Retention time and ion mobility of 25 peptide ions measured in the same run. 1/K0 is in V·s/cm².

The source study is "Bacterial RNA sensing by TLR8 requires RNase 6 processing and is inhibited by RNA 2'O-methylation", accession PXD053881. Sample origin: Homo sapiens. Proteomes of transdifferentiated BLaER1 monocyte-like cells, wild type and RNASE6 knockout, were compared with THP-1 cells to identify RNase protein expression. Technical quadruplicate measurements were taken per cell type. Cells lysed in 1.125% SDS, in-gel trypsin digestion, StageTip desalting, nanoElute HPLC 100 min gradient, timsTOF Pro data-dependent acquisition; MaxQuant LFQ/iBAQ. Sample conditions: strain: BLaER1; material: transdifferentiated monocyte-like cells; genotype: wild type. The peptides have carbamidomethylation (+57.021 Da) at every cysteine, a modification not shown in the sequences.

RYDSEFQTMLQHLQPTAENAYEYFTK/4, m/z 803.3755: 87.2 min, 1/K0 0.928
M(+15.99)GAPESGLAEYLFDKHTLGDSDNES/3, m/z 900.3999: 74.7 min, 1/K0 0.957
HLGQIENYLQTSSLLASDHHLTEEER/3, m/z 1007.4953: 64.9 min, 1/K0 1.115
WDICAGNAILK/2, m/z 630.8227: 66.6 min, 1/K0 0.925
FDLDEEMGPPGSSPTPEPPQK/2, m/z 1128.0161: 62.9 min, 1/K0 1.193
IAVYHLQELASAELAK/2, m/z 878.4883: 68.3 min, 1/K0 1.144
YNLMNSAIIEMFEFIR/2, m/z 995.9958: 95.3 min, 1/K0 1.167
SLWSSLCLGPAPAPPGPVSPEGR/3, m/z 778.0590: 83.5 min, 1/K0 0.891
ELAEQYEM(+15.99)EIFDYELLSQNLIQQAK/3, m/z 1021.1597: 92.6 min, 1/K0 1.150
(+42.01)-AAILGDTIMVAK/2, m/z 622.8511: 87.8 min, 1/K0 0.961
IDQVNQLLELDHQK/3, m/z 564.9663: 59.9 min, 1/K0 0.815
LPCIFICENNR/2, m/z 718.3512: 64.0 min, 1/K0 0.975
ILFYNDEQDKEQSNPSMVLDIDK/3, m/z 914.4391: 74.1 min, 1/K0 0.976
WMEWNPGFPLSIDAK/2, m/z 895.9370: 87.5 min, 1/K0 1.107
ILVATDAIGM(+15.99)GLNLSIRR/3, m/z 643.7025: 83.4 min, 1/K0 0.836
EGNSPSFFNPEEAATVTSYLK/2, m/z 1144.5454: 84.8 min, 1/K0 1.231
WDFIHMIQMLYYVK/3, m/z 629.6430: 95.2 min, 1/K0 0.854
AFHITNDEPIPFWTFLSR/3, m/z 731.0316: 88.9 min, 1/K0 0.877
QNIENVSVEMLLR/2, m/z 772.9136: 77.2 min, 1/K0 1.021
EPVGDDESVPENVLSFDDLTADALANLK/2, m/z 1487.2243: 93.1 min, 1/K0 1.442
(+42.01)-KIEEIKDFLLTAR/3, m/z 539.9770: 74.5 min, 1/K0 0.806
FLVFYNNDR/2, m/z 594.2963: 59.1 min, 1/K0 0.910
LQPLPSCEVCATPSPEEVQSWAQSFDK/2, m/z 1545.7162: 85.5 min, 1/K0 1.441
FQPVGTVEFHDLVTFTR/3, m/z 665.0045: 78.6 min, 1/K0 0.833
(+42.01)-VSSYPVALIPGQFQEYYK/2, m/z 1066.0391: 87.2 min, 1/K0 1.197